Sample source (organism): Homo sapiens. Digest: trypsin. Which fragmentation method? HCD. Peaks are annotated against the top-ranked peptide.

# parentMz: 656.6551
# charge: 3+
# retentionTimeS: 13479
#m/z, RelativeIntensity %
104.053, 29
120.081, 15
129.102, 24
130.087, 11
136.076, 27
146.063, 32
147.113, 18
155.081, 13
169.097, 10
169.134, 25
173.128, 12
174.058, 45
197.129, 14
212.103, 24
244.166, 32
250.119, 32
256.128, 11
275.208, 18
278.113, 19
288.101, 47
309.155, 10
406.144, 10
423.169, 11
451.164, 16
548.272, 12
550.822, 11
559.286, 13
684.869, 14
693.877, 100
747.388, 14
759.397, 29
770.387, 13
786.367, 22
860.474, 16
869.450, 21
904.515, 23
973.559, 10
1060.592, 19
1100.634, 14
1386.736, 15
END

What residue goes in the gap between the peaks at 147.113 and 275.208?
The interval measures 128.095 and matches lysine (K), residue mass 128.095.

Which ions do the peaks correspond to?
M immonium: 104.05
y1-H2O: 129.10
y1-NH3: 130.09
Y immonium: 136.08
a1: 146.06
y1: 147.11
internal PG: 155.08
b1: 174.06
internal NY-CO: 250.12
internal PGT: 256.13
y2: 275.21
internal NY: 278.11
b2: 288.10
a3: 423.17
b3: 451.16
y13-H2O++: 684.87
y13++: 693.88
y6: 747.39
y14++: 759.40
y7: 860.47
y8: 973.56
y9: 1060.59
y13: 1386.74

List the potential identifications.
{"(+42.01)-MNYMPGTASLIEDIDKK": 0.99}

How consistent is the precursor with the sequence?
Compared with the calculated m/z (656.6533), the error amounts to +2.8 ppm.

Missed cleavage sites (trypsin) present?
1, namely after K16.

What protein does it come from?
U6 snRNA-associated Sm-like protein LSm1 (LSM1, O15116), residues 1 to 17.